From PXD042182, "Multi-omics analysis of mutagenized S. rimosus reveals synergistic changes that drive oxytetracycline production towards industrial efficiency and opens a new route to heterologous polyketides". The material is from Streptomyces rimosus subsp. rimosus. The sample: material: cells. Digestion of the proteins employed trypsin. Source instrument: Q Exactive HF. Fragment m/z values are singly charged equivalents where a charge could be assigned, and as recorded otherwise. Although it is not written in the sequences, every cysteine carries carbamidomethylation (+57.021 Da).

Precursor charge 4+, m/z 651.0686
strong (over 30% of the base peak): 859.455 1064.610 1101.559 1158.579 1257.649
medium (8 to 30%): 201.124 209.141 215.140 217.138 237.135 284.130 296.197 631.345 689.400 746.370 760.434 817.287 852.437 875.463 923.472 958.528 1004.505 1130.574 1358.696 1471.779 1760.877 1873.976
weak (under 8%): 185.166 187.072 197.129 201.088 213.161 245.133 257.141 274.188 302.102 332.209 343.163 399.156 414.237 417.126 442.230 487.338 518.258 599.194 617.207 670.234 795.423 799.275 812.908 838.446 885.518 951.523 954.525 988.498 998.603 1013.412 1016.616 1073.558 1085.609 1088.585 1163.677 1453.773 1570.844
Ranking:
1) EAADDDAEITVLTVGPEDASDALRK (prob. 0.99)
Formula: C108H177N29O45
Backbone bonds with an ion: 14 of 24
Taxon: Streptomyces rimosus
Neutral mass: 2600.245 Da
Residues the ladder does not order: E1-A2, A3-D6, A7-E8, I9-T10, S20-D21, A22-K25
Interpreted peaks: y4 = 487.338; y6 +SD = 689.400; y7 +A = 760.434; y8 +D = 875.463; y9 +E = 1004.505; y10 +P = 1101.559; y11 +G = 1158.579; y12 +V = 1257.649; y13 +T = 1358.696; y14 +L = 1471.779; y15 +V = 1570.844; b2 +EA = 201.088; b6 = 617.207; b8 +AE = 817.287; y14-H2O = 1453.773; b6-H2O = 599.194; b7-H2O = 670.234; b8-H2O = 799.275; b10-H2O = 1013.412; internal VL-CO = 185.166; internal AD = 187.072; internal IT-H2O = 197.129; internal TV = 201.124; internal VL = 213.161; internal IT = 215.140; internal ADD = 302.102; internal ADDD = 417.126